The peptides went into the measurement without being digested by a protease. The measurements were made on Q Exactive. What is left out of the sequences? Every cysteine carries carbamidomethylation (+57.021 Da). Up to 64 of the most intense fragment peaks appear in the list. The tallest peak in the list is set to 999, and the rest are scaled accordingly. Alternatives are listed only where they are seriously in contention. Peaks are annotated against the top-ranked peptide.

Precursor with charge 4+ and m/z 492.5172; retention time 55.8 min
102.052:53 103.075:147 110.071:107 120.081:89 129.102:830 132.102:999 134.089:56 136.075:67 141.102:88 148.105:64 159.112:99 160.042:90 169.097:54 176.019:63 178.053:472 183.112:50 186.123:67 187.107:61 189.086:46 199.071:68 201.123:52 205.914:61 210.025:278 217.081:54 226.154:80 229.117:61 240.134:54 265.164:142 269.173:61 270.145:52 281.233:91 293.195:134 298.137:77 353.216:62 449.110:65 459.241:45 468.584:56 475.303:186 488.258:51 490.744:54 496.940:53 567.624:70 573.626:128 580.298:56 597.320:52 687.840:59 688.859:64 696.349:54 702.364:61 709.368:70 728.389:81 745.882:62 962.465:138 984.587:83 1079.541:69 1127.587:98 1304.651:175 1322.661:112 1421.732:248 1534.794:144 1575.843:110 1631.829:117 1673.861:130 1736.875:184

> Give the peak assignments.
110.071 -> Imm-H; 132.102 -> y1; 189.086 -> a2; 199.071 -> b2-H2O; 217.081 -> b2; 298.137 -> b3-H2O; 488.258 -> precursor-NH3++++; 490.744 -> b10++; 702.364 -> b14-H2O++; 728.389 -> b8; 962.465 -> b10-H2O; 1079.541 -> b11; 1304.651 -> b13-H2O; 1322.661 -> b13; 1421.732 -> b14; 1631.829 -> b16-H2O; 1736.875 -> b17

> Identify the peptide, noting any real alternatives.
ESVGKGAVHDVKDVLDSVL
Reliability: 99%

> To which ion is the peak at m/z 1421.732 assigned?
At m/z 1421.732 the ion is b14, which denotes the first 14 residues (ESVGKGAVHDVKDV), charge 1+.

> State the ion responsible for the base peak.
Ion: y1. m/z: 132.102. Corresponds to the last residue (L), charge 1+.

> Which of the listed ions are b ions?
b2, b8, b10, b11, b13, b14 and b17.